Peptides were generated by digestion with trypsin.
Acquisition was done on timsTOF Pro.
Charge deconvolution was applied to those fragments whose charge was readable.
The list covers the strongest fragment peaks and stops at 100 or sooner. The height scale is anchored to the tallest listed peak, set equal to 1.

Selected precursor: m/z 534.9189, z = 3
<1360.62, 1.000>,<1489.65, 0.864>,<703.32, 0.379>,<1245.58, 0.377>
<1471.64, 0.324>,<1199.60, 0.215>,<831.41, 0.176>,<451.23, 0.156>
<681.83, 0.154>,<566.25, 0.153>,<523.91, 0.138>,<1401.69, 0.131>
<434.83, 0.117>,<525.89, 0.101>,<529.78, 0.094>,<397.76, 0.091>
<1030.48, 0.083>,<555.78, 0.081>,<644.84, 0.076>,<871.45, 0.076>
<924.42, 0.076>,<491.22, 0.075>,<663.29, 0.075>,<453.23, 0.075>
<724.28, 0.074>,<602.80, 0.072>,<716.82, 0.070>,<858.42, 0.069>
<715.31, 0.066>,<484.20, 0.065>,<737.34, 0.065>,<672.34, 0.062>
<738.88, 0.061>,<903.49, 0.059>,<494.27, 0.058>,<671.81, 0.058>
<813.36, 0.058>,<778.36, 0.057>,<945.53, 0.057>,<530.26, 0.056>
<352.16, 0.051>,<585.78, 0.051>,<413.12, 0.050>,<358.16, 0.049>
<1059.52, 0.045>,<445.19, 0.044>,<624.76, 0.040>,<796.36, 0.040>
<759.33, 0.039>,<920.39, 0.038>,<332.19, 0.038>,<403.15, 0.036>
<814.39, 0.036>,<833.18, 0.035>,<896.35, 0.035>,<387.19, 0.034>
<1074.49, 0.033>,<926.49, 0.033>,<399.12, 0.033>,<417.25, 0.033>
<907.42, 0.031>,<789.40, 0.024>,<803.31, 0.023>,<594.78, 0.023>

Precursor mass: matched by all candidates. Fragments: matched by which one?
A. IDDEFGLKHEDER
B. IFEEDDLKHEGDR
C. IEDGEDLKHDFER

Option C. b and y ions matched: 1 for A, 2 for B and 12 for C.

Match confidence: 0.99
Fragment ions:
352.16 → y5++
358.16 → b3
451.23 → y3
494.27 → internal-DLKH
530.26 → y8++
566.25 → y4
585.78 → y9-H2O++
594.78 → y9++
671.81 → y11-H2O++
703.32 → y5
814.39 → y6-NH3
831.41 → y6
926.49 → y7-H2O
1059.52 → y8
1245.58 → y10
1360.62 → y11
1471.64 → y12-H2O
1489.65 → y12